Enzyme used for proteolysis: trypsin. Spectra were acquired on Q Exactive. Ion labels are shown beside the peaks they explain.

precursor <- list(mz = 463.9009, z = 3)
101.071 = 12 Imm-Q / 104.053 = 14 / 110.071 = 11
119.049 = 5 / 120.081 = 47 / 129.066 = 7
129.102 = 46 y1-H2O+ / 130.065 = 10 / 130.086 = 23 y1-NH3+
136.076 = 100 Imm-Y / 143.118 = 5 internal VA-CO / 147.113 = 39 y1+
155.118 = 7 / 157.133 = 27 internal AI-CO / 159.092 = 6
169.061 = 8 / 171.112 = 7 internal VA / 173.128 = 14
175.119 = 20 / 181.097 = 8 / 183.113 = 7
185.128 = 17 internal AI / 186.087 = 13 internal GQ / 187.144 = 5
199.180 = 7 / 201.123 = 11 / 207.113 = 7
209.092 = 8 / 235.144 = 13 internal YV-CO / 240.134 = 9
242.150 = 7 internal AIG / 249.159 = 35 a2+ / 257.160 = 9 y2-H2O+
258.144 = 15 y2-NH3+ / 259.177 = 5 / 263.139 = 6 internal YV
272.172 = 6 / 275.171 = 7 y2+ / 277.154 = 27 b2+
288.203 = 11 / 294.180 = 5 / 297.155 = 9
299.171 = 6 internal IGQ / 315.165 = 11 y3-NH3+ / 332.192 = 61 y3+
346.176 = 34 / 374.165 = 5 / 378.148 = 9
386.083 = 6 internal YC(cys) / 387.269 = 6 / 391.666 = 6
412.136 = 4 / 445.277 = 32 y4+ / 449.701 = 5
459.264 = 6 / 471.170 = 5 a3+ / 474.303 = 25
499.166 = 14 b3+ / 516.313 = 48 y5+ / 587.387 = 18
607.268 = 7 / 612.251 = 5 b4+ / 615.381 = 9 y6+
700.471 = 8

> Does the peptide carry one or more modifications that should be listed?
Yes. What should be reported: cysteinylation on C3.

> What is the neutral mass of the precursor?
1388.681 Da, the result of (m/z minus 1.00728) times 3.

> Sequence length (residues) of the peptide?
11 residues.

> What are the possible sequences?
LYC(cys)IYVAIGQK, probable, 90%

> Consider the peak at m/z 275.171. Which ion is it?
What appears at m/z 275.171 is y2+, namely the last 2 residues (QK), charge 1+.

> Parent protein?
ATP synthase F(1) complex subunit alpha, mitochondrial (Atp5f1a, Q03265), residues 242 to 252.